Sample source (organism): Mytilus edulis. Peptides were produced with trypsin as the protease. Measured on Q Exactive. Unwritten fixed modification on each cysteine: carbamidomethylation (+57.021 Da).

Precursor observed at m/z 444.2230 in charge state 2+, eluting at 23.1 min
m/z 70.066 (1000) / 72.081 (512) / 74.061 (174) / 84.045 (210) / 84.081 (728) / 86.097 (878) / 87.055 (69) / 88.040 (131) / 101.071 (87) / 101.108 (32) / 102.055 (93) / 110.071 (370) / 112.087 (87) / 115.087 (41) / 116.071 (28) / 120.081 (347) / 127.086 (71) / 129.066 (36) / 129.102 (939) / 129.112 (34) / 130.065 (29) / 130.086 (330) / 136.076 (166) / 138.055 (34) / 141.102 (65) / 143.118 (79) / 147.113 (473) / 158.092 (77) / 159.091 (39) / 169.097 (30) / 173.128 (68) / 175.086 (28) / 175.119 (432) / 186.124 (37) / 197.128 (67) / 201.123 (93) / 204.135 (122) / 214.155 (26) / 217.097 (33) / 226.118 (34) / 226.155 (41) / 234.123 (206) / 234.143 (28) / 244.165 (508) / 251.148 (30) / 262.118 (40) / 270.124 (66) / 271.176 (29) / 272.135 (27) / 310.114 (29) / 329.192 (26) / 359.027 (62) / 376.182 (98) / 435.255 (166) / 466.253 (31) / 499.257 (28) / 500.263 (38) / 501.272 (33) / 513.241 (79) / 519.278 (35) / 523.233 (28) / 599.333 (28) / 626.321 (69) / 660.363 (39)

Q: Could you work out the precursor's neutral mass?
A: 886.431 Da, the result of (m/z minus 1.00728) times 2.

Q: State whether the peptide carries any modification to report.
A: Nope.

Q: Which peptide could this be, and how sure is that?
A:
1. NFLHGDGK 98%

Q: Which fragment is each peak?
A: 84.081 [K-NH3 immonium], 86.097 [L/I immonium], 87.055 [a1], 88.040 [D immonium], 101.108 [K immonium], 110.071 [H immonium], 120.081 [F immonium], 129.102 [y1-H2O], 130.086 [y1-NH3], 147.113 [y1], 186.124 [y2-H2O], 204.135 [y2], 234.123 [a2], 262.118 [b2], 310.114 [int HGD], 376.182 [y4], 513.241 [y5], 626.321 [y6]

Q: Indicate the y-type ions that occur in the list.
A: y1, y2, y4, y5 and y6.

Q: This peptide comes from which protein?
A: CPT2 (MEDL_45356, A0A8S3TUW5), residues 331 to 338.

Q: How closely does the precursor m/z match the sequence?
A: m/z calculated: 444.2221. Resulting error: +1.9 ppm.